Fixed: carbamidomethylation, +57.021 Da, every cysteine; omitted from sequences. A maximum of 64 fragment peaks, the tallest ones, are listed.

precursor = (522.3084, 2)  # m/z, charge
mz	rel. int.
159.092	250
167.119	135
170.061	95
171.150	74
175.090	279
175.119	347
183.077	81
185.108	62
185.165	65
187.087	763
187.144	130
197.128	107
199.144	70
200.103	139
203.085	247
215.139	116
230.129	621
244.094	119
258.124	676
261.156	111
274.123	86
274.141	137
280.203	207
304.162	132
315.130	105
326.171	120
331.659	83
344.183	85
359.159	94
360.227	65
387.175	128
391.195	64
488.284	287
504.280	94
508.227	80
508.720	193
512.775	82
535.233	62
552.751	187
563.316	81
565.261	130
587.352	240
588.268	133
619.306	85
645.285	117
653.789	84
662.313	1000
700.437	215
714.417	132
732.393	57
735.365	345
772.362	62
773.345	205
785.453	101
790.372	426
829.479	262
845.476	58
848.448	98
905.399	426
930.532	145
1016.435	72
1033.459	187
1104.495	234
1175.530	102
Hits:
1. LTELVGAVGGK (prob. 0.99)
Calculated monoisotopic mass: 1042.6023 Da
Precursor mass error: -0.0 ppm
Precursor neutral mass: 1042.602 Da
Residues whose order the peaks leave open: G6-A7, G9-K11
Interpreted peaks: 187.144 is a2; 197.128 is b2-18; 215.139 is b2; 261.156 is y3; 326.171 is b3-18; 344.183 is b3; 360.227 is y4; 488.284 is y6; 587.352 is y7; 700.437 is y8; 829.479 is y9; 930.532 is y10

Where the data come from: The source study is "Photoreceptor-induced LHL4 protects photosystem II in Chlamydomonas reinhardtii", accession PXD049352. Taxonomy: Chlamydomonas reinhardtii. Digested with trypsin. Acquired on Orbitrap Exploris 480.